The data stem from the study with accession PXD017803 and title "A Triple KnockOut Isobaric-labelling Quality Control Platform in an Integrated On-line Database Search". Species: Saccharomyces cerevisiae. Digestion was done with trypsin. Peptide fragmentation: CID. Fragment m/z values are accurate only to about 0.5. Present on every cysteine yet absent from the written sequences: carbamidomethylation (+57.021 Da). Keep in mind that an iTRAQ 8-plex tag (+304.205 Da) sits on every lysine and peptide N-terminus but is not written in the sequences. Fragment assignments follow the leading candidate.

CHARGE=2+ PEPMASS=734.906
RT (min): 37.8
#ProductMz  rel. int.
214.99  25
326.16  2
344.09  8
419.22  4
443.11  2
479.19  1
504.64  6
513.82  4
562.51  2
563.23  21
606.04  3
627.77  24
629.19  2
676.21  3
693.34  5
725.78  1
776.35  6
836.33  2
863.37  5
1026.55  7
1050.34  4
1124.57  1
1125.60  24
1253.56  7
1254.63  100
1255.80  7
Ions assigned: [(214.99, "y2"), (344.09, "y3"), (443.11, "y4"), (606.04, "y5"), (693.34, "y6"), (1050.34, "y9"), (419.22, "b1"), (629.19, "b3"), (776.35, "b4"), (863.37, "b5"), (1026.55, "b6"), (1125.60, "b7"), (1254.63, "b8"), (326.16, "y3-H2O"), (1255.80, "b8 isotope")]
Candidate peptides:
* NPLFSYVEPV (near certain)
Modified residues: only the fixed ones
Elemental formula: C63[13C]7H105N14[15N]O19
Intensity explained: 74%
Backbone bonds with an ion: 7 of 9
Order not fixed by the main ion series: P2-L3, P9-V10